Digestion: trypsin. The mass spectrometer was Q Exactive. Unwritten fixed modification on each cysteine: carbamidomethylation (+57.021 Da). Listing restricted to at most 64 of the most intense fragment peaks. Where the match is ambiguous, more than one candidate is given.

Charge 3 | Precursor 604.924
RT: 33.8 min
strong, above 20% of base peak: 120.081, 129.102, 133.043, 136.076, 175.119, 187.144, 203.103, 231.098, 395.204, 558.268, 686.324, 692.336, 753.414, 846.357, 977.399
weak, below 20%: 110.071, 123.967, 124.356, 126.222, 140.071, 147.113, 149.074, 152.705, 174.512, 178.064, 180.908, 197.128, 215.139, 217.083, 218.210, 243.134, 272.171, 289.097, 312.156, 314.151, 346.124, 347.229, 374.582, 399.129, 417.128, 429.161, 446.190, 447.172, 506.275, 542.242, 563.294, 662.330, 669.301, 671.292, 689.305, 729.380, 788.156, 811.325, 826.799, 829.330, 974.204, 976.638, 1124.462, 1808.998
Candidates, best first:
1) TEDTIEFMCQYGYR (99%)
Modifications: only the fixed ones
Chemical formula: C78H113N19O27S2
Calculated mass: 1811.7495 Da
Intensity explained: 66%
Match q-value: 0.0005
Measured neutral mass: 1811.750 Da
Fragment ions: 175.119 y1 | 395.204 y3 | 558.268 y4 | 686.324 y5 | 846.357 y6 | 977.399 y7 | 1124.462 y8 | 231.098 b2 | 346.124 b3 | 447.172 b4 | 689.305 b6 | 669.301 y5-NH3 | 829.330 y6-NH3 | 429.161 b4-H2O | 542.242 b5-H2O | 671.292 b6-H2O | 203.103 a2 | 187.144 int. TI-CO | 197.128 int. TI-H2O | 215.139 int. TI | 217.083 int. DT | 243.134 int. IE | 289.097 int. CQ | 120.081 F immonium | 133.043 C(cam) immonium | 136.076 Y immonium